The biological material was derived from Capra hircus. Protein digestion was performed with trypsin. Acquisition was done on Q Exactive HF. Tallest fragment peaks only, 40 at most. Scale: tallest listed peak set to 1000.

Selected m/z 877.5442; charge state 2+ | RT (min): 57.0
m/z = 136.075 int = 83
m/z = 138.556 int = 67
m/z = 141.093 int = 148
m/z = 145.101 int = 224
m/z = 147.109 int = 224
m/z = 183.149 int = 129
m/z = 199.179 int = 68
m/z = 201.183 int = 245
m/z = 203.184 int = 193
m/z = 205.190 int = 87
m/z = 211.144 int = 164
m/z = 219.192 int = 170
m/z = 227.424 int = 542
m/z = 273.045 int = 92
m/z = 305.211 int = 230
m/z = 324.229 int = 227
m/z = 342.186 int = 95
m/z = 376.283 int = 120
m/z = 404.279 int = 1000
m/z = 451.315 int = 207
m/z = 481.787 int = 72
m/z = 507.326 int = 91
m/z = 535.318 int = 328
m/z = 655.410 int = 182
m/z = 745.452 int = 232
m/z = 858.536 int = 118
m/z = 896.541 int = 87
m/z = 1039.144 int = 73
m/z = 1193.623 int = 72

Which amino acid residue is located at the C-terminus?
The residue is lysine (K).

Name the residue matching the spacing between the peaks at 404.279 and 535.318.
The difference is 131.039, which corresponds to methionine (M), residue mass 131.040.

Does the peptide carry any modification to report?
Yes. Modification(s): an iTRAQ 8-plex tag on the N-terminus and an iTRAQ 8-plex tag on K10.

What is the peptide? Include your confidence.
1. (+304.21)-VMPLIIQGFK(+304.21): 0.99

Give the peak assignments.
int(PL-CO) 183.149
int(PL) 211.144
cleaved tag 305.211
a(1) 376.283
b(1) 404.279
y(1) 451.315
a(2) 507.326
b(2) 535.318
b(4) 745.452
b(5) 858.536
y(5) 896.541

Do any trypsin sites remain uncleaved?
None were missed.

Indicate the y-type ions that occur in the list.
y1 and y5.